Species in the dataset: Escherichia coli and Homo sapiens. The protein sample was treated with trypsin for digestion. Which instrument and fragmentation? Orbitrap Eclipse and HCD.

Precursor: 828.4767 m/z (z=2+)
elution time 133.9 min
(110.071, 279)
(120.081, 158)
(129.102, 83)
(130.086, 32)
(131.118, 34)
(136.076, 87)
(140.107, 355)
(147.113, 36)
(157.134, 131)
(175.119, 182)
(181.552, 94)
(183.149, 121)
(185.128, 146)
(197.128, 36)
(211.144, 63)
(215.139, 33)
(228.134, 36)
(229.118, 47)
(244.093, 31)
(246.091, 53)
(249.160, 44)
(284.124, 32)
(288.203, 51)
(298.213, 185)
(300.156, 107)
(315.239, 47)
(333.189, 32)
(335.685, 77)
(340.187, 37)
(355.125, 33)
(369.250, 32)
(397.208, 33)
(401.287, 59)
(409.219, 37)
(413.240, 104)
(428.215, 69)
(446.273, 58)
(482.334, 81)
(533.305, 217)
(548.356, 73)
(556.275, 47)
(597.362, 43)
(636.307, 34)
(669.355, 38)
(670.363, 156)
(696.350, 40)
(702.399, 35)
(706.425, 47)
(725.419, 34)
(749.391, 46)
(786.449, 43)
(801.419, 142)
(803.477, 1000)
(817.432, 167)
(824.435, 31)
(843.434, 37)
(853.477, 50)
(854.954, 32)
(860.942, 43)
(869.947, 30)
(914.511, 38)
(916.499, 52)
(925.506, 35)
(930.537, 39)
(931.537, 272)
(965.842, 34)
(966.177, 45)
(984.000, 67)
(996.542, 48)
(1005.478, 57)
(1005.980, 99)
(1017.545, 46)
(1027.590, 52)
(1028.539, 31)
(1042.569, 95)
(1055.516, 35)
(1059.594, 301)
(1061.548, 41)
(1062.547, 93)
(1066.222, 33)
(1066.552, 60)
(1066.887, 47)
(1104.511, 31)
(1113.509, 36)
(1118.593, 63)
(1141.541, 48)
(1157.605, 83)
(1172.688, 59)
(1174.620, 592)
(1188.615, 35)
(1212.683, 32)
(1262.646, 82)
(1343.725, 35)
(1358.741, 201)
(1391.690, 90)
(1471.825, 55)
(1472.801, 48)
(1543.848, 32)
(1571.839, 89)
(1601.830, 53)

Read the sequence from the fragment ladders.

Converting the precursor at m/z 828.4767 (2+) to neutral mass gives 1654.939 Da.

Reading from the C-terminal end, the y series starts at water plus a proton (19.018):
y1 175.119: +156.101 = R
y2 288.203: +113.084 = L/I
y3 401.287: +113.084 = L/I
y4 548.356: +147.069 = F
y6 706.425: +158.069 = a gap that could be A + S, or G + T
y7 803.477: +97.052 = P
y8 931.537: +128.060 = Q
y9 1059.594: +128.057 = Q
y10 1174.620: +115.026 = D
y 1358.741: +184.121 = a gap that could be A + L/I
y 1471.825: +113.084 = L/I
What is left from the last y ion to MH+: 184.12 = a gap that could be A + L/I

The b ions, taken from the N-terminus, build up from a proton (1.007):
b2 185.128: +184.121 = a gap that could be A + L/I
b3 298.213: +113.085 = L/I
b 482.334: +184.121 = a gap that could be A + L/I
b 597.362: +115.028 = D
b 725.419: +128.057 = Q
b 853.477: +128.058 = Q

These steps get as far as <184.121>L<184.121>DQQP<158.069>FLLR, leaving the gaps open. L = Leu or Ile.

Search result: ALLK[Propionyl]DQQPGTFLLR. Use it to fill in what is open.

AL accounts for the 184.121 gap (calc. 184.121).
K[Propionyl] accounts for the 184.121 gap (calc. 184.121).
GT accounts for the 158.069 gap (calc. 158.069).
Its calculated mass is 1654.941 Da, and the precursor gives 1654.939.

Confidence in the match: probable, 90%
Peak identities: 175.119 (y1+) | 288.203 (y2+) | 401.287 (y3+) | 548.356 (y4+) | 706.425 (y6+) | 803.477 (y7+) | 931.537 (y8+) | 1059.594 (y9+) | 1174.620 (y10+) | 1358.741 (y11+) | 1471.825 (y12+) | 185.128 (b2+) | 298.213 (b3+) | 482.334 (b4+) | 597.362 (b5+) | 725.419 (b6+) | 853.477 (b7+) | 786.449 (y7-NH3+) | 914.511 (y8-NH3+) | 1042.569 (y9-NH3+) | 1157.605 (y10-NH3+) | 157.134 (a2+) | 244.093 (internal DQ) | 300.156 (internal K[Propionyl]D) | 413.240 (internal LK[Propionyl]D) | 428.215 (internal K[Propionyl]DQ) | 556.275 (internal K[Propionyl]DQQ) | 120.081 (immonium F)